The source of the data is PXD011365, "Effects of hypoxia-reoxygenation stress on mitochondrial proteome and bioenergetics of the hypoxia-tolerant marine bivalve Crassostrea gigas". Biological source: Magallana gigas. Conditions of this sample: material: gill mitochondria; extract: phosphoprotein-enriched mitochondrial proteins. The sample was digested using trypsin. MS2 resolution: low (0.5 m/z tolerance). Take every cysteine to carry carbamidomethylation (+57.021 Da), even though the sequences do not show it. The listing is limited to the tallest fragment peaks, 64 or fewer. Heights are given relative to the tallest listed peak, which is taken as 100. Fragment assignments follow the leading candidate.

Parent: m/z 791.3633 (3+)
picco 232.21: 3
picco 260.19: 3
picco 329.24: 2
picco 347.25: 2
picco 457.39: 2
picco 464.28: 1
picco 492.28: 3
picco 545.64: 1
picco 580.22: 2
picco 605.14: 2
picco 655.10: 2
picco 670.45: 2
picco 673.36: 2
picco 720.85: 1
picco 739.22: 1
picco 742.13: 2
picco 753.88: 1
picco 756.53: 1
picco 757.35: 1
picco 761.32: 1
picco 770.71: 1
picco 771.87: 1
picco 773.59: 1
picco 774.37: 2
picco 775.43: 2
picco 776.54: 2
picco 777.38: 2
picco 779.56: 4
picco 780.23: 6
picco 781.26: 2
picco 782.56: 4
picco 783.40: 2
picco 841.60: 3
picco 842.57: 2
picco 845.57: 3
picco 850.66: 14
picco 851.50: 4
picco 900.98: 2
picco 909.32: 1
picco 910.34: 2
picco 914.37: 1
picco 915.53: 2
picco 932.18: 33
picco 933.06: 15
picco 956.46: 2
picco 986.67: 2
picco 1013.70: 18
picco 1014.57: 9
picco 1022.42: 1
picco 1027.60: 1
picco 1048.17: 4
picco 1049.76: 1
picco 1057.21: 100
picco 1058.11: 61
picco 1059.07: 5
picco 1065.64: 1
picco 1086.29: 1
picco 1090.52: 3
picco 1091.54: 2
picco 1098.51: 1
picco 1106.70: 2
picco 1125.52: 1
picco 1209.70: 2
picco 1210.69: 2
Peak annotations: y15(2+) 850.66; y16(2+) +Y 932.18; y17(2+) +Y 1013.70; y18(2+) +S 1057.21; b2 +CV 260.19; y15-18(2+) 841.60; a2 232.21; a6 774.37
Leading candidate: CVSYYEPEFVALHCQEVGGK
Probability correct: 90%
Calculated mass: 2371.0613 Da | Mass error: +2.9 ppm | Bonds covered: 4 of 19